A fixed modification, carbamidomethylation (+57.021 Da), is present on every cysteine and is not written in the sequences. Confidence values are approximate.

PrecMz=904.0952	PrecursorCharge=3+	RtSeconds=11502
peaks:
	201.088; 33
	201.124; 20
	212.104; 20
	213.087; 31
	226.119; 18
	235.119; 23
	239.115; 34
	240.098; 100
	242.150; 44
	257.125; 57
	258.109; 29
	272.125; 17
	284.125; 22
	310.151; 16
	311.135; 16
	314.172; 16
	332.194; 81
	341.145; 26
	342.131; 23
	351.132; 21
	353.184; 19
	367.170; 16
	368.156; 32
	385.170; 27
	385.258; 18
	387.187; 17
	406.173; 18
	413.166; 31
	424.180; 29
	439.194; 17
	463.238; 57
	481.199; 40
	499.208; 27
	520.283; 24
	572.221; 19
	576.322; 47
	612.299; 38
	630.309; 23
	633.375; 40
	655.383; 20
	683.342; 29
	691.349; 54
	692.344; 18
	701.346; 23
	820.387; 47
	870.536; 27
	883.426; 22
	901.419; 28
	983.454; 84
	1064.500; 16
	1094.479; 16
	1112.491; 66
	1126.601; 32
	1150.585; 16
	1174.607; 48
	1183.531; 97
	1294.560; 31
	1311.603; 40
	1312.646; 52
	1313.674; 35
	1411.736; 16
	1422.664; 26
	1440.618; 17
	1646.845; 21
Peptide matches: {"EQTTGLAAELQQQQAEYEDLMGQK as its M+1 isotope": "75%", "EQTTGLAAELQQQ(+0.98)QAEYEDLMGQK": "5%", "EQTTGLAAELQ(+0.98)QQQAEYEDLMGQK": "5%"}
Protein match: GRIP1-associated protein 1 (GRIPAP1, Q4V328)
Location: 361-384
Organism: Homo sapiens
Annotation (first sequence):
* 201.088 = int AE
* 240.098 = b2-H2O
* 242.150 = int LQ
* 257.125 = int QQ
* 258.109 = b2
* 272.125 = int AAE
* 314.172 = int AEL
* 332.194 = y3
* 341.145 = b3-H2O
* 342.131 = b3-NH3
* 463.238 = y4
* 499.208 = b5-H2O
* 576.322 = y5
* 612.299 = b6-H2O
* 630.309 = b6
* 683.342 = b7-H2O
* 691.349 = y6
* 701.346 = b7
* 820.387 = y7
* 883.426 = b9-H2O
* 901.419 = b9
* 983.454 = y8
* 1094.479 = y9-H2O
* 1112.491 = y9
* 1183.531 = y10
* 1294.560 = y11-NH3
* 1311.603 = y11

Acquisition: Sample origin: Homo sapiens. Experimental condition: material: cell line; strain: CAOV3. Digested with trypsin. Fragmentation = HCD.